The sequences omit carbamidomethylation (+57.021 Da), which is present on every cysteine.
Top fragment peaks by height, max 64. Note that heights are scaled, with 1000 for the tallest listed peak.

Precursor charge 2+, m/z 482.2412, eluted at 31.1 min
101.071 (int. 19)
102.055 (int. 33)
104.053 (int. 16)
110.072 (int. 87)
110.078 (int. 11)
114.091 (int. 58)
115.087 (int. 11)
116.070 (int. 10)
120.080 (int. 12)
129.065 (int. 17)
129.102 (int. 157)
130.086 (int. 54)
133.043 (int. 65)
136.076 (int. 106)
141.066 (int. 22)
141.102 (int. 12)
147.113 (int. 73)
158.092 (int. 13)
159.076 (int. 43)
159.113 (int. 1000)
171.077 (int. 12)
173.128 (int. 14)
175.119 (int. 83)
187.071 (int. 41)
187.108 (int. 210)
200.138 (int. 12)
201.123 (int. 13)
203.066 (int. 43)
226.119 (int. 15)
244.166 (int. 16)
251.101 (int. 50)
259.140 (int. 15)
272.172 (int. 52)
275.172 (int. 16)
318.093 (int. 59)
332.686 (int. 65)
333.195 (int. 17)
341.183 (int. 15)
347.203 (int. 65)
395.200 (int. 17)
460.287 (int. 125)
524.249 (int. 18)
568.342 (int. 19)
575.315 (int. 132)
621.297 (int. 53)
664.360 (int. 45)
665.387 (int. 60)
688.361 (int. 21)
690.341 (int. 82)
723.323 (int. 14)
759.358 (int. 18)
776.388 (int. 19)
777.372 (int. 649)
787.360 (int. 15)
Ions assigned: y(1) +R (175.119); y(3) +AT (347.203); y(4) +I (460.287); y(5) +D (575.315); y(6) +D (690.341); y(7) +S (777.372); b(2) +SV (187.108); y(1)-NH3 (158.092); y(2)-NH3 (259.140); y(7)-H2O (759.358); a(2) (159.113); int SD (203.066); int SDD (318.093)
Candidates:
* SVSDDIATR - 0.99
PTMs: none; Elemental formula: C38H66N12O17; Theoretical neutral mass: 962.4669 Da; Mass error: +1.0 ppm; Matched intensity: 64%; Bonds covered: 6 of 8; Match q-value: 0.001

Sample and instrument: Proteolytic enzyme: trypsin. The instrument was Q Exactive HF, and the fragmentation method was HCD.